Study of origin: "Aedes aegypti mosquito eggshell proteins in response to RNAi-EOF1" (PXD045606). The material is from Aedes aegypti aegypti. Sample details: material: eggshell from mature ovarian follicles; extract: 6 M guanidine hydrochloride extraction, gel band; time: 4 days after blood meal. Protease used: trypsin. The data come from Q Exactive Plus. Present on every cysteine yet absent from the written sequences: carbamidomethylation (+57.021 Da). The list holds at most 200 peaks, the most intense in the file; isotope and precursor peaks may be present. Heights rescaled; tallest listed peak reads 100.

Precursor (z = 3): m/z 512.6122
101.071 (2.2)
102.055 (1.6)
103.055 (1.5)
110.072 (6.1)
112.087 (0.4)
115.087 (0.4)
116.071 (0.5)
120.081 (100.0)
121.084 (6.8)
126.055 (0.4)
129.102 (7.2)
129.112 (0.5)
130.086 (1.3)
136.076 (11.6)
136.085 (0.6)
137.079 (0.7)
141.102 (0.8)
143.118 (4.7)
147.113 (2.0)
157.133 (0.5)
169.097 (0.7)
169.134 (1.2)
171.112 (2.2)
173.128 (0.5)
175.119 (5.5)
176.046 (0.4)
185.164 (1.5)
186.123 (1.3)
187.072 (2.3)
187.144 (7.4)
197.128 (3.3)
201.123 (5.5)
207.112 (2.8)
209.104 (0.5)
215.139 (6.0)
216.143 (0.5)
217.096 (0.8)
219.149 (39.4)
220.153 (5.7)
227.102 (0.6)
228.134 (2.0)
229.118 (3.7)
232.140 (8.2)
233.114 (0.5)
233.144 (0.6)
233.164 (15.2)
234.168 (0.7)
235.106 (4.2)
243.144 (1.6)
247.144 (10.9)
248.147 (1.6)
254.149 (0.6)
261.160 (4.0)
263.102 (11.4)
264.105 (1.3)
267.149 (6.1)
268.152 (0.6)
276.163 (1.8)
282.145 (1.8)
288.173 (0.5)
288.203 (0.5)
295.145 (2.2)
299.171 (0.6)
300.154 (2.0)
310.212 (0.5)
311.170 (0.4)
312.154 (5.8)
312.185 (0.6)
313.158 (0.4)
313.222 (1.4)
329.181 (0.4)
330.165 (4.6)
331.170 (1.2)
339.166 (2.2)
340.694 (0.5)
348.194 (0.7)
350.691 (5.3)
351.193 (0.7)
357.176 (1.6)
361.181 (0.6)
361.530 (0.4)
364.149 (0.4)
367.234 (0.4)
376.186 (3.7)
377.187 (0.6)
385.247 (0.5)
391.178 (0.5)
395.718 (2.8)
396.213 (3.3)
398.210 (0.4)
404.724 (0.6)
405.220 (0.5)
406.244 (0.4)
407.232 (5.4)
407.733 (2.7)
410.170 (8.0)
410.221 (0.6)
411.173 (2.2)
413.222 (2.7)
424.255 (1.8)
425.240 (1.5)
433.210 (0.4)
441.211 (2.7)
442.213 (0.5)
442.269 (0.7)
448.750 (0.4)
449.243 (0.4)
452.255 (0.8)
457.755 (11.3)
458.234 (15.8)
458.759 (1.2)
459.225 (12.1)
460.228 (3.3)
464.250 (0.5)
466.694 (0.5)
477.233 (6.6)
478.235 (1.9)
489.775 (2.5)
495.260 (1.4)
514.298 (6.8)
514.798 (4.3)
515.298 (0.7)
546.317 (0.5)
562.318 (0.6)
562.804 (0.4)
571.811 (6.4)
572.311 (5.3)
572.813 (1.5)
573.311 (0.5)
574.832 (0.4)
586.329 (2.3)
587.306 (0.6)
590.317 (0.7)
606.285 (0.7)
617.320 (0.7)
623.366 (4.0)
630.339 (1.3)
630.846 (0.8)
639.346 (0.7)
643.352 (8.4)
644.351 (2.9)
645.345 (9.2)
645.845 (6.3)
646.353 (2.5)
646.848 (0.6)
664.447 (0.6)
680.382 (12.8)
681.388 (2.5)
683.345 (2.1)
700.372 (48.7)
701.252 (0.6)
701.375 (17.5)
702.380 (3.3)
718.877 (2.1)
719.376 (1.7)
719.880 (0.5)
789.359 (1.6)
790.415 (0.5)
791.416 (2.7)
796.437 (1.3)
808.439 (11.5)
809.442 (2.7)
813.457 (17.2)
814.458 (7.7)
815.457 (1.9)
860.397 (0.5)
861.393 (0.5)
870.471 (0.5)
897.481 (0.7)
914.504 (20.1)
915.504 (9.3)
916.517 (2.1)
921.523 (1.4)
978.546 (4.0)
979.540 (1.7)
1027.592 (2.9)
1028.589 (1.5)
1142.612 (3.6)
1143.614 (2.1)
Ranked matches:
  VFFDITIGGKPEGR [confident, 99%]
Mods: none
Chemical formula: C71H110N18O20
Calculated monoisotopic mass: 1534.8144 Da
Matched intensity: 75%
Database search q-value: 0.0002
Taxon: Aedes aegypti
Neutral mass: 1534.815 Da
Order not fixed by the main ion series: none
Annotation: {"175.119": "y1 +R", "232.140": "y2 +G", "361.181": "y3 +E", "458.234": "y4 +P", "586.329": "y5 +K", "643.352": "y6 +G", "700.372": "y7 +G", "350.691": "y7^2", "813.457": "y8 +I", "407.232": "y8^2", "914.504": "y9 +T", "457.755": "y9^2", "1027.592": "y10 +I", "514.298": "y10^2", "1142.612": "y11 +D", "571.811": "y11^2", "645.345": "y12^2 +F", "718.877": "y13^2 +F", "247.144": "b2 +VF", "441.211": "y4-NH3", "683.345": "y7-NH3", "796.437": "y8-NH3", "897.481": "y9-NH3", "448.750": "y9-H2O^2", "449.243": "y9-NH3^2", "562.804": "y11-H2O^2", "219.149": "a2", "143.118": "internal IG-CO", "171.112": "internal IG", "186.123": "internal GK", "187.072": "internal EG", "187.144": "internal IT-CO", "197.128": "internal IT-H2O", "201.123": "internal DI-CO", "215.139": "internal IT", "227.102": "internal PE", "228.134": "internal IGG", "229.118": "internal DI", "235.106": "internal FD-CO", "243.144": "internal GGK", "263.102": "internal FD", "267.149": "internal FF-CO", "295.145": "internal FF", "312.154": "internal DIT-H2O", "329.181": "internal TIGG", "330.165": "internal DIT", "376.186": "internal FDI", "385.247": "internal ITIG", "410.170": "internal FFD", "477.233": "internal FDIT", "102.055": "imm(E)", "112.087": "imm(R-NH3)", "120.081": "imm(F)", "129.112": "imm(R)", "121.084": "imm(F) M+1", "216.143": "internal IT M+1", "220.153": "a2 M+1", "233.144": "y2 M+1", "248.147": "b2 M+1", "264.105": "internal FD M+1", "268.152": "internal FF-CO M+1", "313.158": "internal DIT-H2O M+1", "331.170": "internal DIT M+1", "351.193": "y7^2 M+1", "377.187": "internal FDI M+1", "407.733": "y8^2 M+1", "411.173": "internal FFD M+1", "442.213": "y4-NH3 M+1", "478.235": "internal FDIT M+1", "514.798": "y10^2 M+1", "515.298": "y10^2 M+2", "572.311": "y11^2 M+1", "572.813": "y11^2 M+2", "573.311": "y11^2 M+3", "644.351": "y6 M+1", "645.845": "y12^2 M+1", "701.375": "y7 M+1", "702.380": "y7 M+2", "719.376": "y13^2 M+1", "719.880": "y13^2 M+2", "814.458": "y8 M+1", "815.457": "y8 M+2", "915.504": "y9 M+1", "1028.589": "y10 M+1", "1143.614": "y11 M+1"}